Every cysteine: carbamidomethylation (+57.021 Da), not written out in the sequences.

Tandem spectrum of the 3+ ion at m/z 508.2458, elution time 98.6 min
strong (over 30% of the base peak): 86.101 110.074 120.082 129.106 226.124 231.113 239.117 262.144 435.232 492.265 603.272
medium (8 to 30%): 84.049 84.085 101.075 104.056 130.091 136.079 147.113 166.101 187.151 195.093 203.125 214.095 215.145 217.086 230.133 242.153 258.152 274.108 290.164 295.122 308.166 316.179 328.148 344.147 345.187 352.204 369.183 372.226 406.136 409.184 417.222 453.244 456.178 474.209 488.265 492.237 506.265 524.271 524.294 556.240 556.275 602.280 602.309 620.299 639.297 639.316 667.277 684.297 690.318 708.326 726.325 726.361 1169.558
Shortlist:
  HTITADSLQFM(ox)DK [0.99]
Modified residues: oxidation on M11; Formula: C65H103N17O23S; Precursor mass error: +1.5 ppm; Explained intensity: 34%; Bonds covered: 11 of 12; Protein: Single-stranded DNA-binding protein (ssb, O25841); Order taken from the database: H1-T2
What each peak is:
- immonium M, 104.056
- immonium H, 110.074
- immonium F, 120.082
- y1, 147.113
- b2, 239.117
- y2, 262.144
- b3, 352.204
- y3, 409.184
- b4-H2O, 435.232
- b4, 453.244
- b5-H2O, 506.265
- b5, 524.294
- y4, 556.240
- b6, 639.316
- y5-NH3, 667.277
- y5, 684.297
- b7-H2O, 708.326
- b7, 726.361

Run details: Sample details: organism: Helicobacter pylori. Protein digestion was performed with trypsin.